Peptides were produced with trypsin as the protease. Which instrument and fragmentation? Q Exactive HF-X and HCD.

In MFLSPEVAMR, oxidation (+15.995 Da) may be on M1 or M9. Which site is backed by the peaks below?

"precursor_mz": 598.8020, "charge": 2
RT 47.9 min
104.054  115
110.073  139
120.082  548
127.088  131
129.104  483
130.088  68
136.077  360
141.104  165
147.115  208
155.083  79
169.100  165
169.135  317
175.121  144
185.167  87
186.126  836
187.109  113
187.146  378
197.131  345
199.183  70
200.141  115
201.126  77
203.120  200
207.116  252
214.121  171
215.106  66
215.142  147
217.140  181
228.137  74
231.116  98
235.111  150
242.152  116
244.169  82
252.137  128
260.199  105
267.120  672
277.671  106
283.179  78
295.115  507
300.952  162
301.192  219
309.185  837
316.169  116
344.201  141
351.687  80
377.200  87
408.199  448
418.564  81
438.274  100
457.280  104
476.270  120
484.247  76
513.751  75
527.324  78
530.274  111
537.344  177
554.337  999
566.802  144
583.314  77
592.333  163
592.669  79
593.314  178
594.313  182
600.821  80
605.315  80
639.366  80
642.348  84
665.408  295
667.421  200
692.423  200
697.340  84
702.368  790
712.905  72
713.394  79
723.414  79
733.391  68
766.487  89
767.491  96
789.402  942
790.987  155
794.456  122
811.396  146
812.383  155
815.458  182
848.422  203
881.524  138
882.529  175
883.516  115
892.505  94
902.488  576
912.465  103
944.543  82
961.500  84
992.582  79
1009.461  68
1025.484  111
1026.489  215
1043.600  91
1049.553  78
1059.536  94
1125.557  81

The site that agrees with y6 at 702.368, y7 at 789.402 and y8 at 902.488 is M1 and not M9. The modification resides on M1; written in full, M(+15.99)FLSPEVAMR.

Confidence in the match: high
Labelled peaks: 175.121 [y1 +R], 377.200 [y3 +AM], 476.270 [y4 +V], 605.315 [y5 +E], 702.368 [y6 +P], 351.687 [y6^2], 789.402 [y7 +S], 902.488 [y8 +L], 1049.553 [y9 +F], 295.115 [b2 +M(+15.99)F], 408.199 [b3 +L], 231.116 [b2-CH4SO], 344.201 [b3-CH4SO], 267.120 [a2], 566.802 [precursor-CH4SO^2], 104.054 [imm. M], 120.082 [imm. F]